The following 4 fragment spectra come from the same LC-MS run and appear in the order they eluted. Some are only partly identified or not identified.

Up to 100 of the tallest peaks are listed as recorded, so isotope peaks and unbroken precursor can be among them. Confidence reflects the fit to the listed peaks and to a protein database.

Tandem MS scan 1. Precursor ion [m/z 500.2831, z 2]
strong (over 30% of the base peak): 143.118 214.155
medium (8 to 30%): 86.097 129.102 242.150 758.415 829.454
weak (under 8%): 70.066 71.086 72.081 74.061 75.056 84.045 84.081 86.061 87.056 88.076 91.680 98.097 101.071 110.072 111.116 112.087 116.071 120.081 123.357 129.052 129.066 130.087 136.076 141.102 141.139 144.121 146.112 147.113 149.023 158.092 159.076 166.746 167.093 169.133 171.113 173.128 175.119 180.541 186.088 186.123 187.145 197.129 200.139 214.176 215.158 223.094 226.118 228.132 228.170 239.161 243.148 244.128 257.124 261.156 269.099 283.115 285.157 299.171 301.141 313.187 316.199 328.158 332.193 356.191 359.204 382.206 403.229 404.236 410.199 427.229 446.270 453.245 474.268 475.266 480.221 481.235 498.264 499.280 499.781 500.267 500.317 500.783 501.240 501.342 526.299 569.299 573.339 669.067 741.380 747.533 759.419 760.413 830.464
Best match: (+57.02)-IAGQVAAANK
Est. probability: 0.90
Other contenders: none in contention
Calculated monoisotopic mass: 998.5509 Da
Intensity explained: 68%
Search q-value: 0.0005
Marked peaks: immonium V at 72.081 | immonium Q-NH3 at 84.045 | immonium K-NH3 at 84.081 | immonium L/I at 86.097 | immonium N at 87.056 | immonium Q at 101.071 | int. AG at 129.066 | y1-H2O at 129.102 | y1-NH3 at 130.087 | a1 at 143.118 | a1 isotope at 144.121 | y1 at 147.113 | int. GQ-CO at 158.092 | b1 at 171.113 | int. GQ at 186.088 | a2 at 214.155 | a2 isotope at 215.158 | b2 at 242.150 | y2-NH3 at 244.128 | int. AGQ at 257.124 | y2 at 261.156 | int. GQV at 285.157 | b3 at 299.171 | int. VAAA at 313.187 | y3 at 332.193 | int. AGQV at 356.191 | y4 at 403.229 | y4 isotope at 404.236 | b4-NH3 at 410.199 | b4 at 427.229 | y5 at 474.268 | b5 at 526.299 | y6 at 573.339 | y8 at 758.415 | y8 isotope at 759.419 | y9 at 829.454 | y9 isotope at 830.464

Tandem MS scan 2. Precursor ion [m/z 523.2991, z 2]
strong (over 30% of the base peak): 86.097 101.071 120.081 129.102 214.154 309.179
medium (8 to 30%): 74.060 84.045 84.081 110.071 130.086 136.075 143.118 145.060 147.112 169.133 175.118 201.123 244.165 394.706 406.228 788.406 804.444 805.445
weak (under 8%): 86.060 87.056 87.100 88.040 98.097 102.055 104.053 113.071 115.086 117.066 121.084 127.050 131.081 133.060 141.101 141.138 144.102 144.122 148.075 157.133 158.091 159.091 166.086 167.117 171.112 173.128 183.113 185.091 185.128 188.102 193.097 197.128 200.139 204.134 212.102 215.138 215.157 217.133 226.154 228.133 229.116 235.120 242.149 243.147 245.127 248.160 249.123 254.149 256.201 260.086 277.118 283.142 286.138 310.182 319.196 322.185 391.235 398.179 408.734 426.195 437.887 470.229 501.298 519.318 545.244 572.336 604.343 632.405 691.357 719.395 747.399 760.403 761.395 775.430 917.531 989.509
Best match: (+57.02)-ALGDLISATK
Est. probability: 0.75
Other contenders: none in contention
Marked peaks: immonium T at 74.060 | immonium K-NH3 at 84.081 | immonium L/I at 86.097 | immonium L/I isotope at 87.100 | immonium D at 88.040 | a1 at 101.071 | y1-H2O at 129.102 | y1-NH3 at 130.086 | y1 at 147.112 | a2 at 214.154 | a2 isotope at 215.157 | b2 at 242.149 | y2 at 248.160 | int. LGD at 286.138 | y3 at 319.196 | y4 at 406.228 | y5-H2O at 501.298 | y5 at 519.318 | y8 at 804.444 | y8 isotope at 805.445 | y9 at 917.531

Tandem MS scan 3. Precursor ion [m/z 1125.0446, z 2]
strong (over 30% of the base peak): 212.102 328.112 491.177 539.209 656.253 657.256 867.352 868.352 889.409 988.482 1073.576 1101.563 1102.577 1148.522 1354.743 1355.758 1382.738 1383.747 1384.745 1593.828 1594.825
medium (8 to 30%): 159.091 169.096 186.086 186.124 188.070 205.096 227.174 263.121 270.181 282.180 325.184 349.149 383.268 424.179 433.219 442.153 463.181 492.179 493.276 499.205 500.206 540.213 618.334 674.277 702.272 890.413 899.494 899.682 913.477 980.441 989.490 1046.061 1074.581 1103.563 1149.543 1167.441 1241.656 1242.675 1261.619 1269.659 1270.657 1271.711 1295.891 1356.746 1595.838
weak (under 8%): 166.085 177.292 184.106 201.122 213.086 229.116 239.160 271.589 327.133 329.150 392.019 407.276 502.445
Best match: FRENVQDVLPALPNPDDYF
Est. probability: 0.99
Other contenders: none in contention
Calculated monoisotopic mass: 2248.0800 Da
Intensity explained: 73%
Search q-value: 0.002
Marked peaks: y1 at 166.085 | int. PA at 169.096 | int. PN-CO at 184.106 | int. PN at 212.102 | int. PD at 213.086 | int. LPA at 282.180 | int. LPN at 325.184 | int. PDD at 328.112 | y2 at 329.150 | int. PNPD at 424.179 | b3 at 433.219 | int. NPDD at 442.153 | int. PDDY at 491.177 | int. PDDY isotope at 492.179 | int. PALPN at 493.276 | int. PNPDD at 539.209 | int. PNPDD isotope at 540.213 | y5 at 656.253 | y5 isotope at 657.256 | int. PNPDDY at 702.272 | y7 at 867.352 | y7 isotope at 868.352 | b7 at 889.409 | b7 isotope at 890.413 | y8 at 980.441 | b8 at 988.482 | b8 isotope at 989.490 | a9 at 1073.576 | a9 isotope at 1074.581 | b9 at 1101.563 | y10 at 1148.522 | a11 at 1241.656 | y11 at 1261.619 | b11 at 1269.659 | b11 isotope at 1270.657 | a12 at 1354.743 | b12 at 1382.738 | b12 isotope at 1383.747 | b12 2nd isotope at 1384.745 | b14 at 1593.828 | b14 isotope at 1594.825 | b14 2nd isotope at 1595.838

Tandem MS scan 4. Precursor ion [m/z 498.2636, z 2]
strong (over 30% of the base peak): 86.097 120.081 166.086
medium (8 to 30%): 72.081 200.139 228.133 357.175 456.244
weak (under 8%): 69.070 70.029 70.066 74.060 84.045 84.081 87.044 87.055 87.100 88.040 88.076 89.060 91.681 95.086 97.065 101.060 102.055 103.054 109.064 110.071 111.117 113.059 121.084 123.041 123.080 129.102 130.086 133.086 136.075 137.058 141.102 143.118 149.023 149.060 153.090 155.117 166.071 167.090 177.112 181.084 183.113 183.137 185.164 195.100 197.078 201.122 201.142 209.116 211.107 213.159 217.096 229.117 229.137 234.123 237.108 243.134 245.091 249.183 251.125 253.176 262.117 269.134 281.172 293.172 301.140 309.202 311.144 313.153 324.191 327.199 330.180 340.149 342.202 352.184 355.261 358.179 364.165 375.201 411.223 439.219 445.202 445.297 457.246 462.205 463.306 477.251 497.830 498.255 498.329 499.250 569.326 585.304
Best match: NLEVLNFF
Est. probability: 0.98
Other contenders: none in contention
Calculated monoisotopic mass: 994.5124 Da
Intensity explained: 72%
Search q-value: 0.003
Marked peaks: immonium V at 72.081 | immonium E-H2O at 84.045 | immonium L/I at 86.097 | a1 at 87.055 | immonium L/I isotope at 87.100 | immonium E at 102.055 | immonium F at 120.081 | immonium F isotope at 121.084 | y1 at 166.086 | y1 isotope at 167.090 | int. VL-CO at 185.164 | a2 at 200.139 | int. EV-CO at 201.122 | a2 isotope at 201.142 | b2-NH3 at 211.107 | int. VL at 213.159 | b2 at 228.133 | int. EV at 229.117 | b2 isotope at 229.137 | int. NF-CO at 234.123 | int. LE at 243.134 | int. NF at 262.117 | y2 at 313.153 | int. LEV-H2O at 324.191 | int. VLN at 327.199 | b3-NH3 at 340.149 | int. LEV at 342.202 | b3 at 357.175 | b3 isotope at 358.179 | int. LNF at 375.201 | b4-NH3 at 439.219 | b4 at 456.244 | b4 isotope at 457.246 | b5 at 569.326

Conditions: Sample details: genotype: wild type; material: lung. Protein cleavage by trypsin. For these spectra the fragmentation method was HCD.